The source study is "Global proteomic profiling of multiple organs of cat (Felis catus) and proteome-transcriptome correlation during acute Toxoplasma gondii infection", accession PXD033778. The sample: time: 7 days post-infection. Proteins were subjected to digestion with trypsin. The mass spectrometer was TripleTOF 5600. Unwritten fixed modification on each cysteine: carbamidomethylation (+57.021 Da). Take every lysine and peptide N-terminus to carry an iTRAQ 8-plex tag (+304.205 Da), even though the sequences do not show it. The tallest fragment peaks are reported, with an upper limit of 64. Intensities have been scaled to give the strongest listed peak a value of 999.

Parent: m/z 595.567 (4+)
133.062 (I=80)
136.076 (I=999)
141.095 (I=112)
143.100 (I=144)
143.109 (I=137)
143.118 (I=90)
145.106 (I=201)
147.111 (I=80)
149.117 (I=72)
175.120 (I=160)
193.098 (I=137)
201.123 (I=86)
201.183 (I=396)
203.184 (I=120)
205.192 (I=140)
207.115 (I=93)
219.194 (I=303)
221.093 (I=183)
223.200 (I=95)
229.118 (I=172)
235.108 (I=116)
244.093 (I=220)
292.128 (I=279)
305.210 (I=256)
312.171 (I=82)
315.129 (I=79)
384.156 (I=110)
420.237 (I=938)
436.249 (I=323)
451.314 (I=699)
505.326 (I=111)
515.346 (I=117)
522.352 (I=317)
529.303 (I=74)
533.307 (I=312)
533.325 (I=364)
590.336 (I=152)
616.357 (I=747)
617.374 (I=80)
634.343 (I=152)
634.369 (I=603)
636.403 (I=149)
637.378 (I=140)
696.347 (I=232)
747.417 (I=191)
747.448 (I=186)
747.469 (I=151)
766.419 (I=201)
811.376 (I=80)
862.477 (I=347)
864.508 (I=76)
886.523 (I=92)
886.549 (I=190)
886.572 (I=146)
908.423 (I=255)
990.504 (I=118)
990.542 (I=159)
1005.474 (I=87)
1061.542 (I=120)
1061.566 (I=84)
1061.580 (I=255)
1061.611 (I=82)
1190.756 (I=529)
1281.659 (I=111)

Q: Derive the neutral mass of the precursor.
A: 2378.239 Da, calculated as (m/z − 1.00728) × 4.

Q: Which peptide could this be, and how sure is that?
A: DLTLDQAYGYAVENAK (confidence 99%)

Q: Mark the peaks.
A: 136.076 immonium Y | 193.098 int. YG-CO | 201.123 int. LD-CO | 221.093 int. YG | 229.118 int. LD | 235.108 int. AY | 244.093 int. DQ | 292.128 int. AYG | 305.210 cleaved tag | 315.129 int. DQA | 384.156 int. YGY | 420.237 b1 | 451.314 y1 | 505.326 a2 | 522.352 y2 | 533.325 b2 | 616.357 b3-H2O | 634.369 b3 | 636.403 y3 | 747.417 y4-H2O | 747.448 b4 | 862.477 b5 | 864.508 y5 | 990.542 b6 | 1061.580 b7 | 1281.659 b9

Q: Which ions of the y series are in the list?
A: y1, y2, y3 and y5.

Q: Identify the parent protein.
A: Tryptophan--tRNA ligase, cytoplasmic (WARS1, A0ABI7XNA1), residues 210 to 225.

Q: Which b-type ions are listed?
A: b1, b2, b3, b4, b5, b6, b7 and b9.